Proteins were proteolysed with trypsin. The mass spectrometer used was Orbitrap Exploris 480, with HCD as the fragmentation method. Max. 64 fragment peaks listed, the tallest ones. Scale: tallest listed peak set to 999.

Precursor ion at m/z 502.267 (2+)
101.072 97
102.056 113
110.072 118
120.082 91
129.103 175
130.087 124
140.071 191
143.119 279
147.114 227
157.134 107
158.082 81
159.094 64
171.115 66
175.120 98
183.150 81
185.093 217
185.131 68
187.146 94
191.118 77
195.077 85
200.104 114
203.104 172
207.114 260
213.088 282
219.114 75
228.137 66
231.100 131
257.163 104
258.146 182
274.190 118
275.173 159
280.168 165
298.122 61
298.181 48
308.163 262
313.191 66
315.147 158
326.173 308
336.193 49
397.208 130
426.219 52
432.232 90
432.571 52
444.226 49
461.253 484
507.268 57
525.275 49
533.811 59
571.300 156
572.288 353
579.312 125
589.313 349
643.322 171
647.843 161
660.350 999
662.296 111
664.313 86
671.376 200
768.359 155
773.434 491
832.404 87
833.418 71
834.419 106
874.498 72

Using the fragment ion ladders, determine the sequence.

For the precursor at m/z 502.267 in charge state 2+, the neutral mass is 1002.519 Da.

y series (read from the C-terminus; start 19.018, water plus a proton):
y1 147.114: +128.096 = K
y2 275.173: +128.059 = Q
y3 461.253: +186.080 = W
y4 589.313: +128.060 = Q
y5 660.350: +71.037 = A
y6 773.434: +113.084 = L/I
Spacing between the final y ion and MH+: 230.09 = tentatively E + T, or M + V, order unknown

Sequence with mass gaps: <gap 230.09>LAQWQK. Read L as L or I.

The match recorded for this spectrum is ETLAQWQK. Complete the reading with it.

230.09: ET, 230.090 by calculation
Calculated mass 1002.513 Da; observed 1002.519 Da.

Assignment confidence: secure, 99%
Peak annotations:
ion	m/z
y5	660.350
y6	773.434
y3	461.253
y4-NH3	572.288
y4	589.313
b3-H2O	326.173
b2-H2O	213.088
y1	147.114
y2-NH3	258.146
y1-H2O	129.103
a2	203.104
y5-NH3	643.322
y2	275.173
QW internal	315.147
y4-H2O	571.300
b2	231.100
b4-H2O	397.208
y1-NH3	130.087
AQ internal	200.104
a1	102.056
LA-CO internal	157.134
y2-H2O	257.163
Imm-Q	101.072
LA internal	185.131
LAQ internal	313.191
Imm-W	159.094
b5-H2O	525.275
y3-NH3	444.226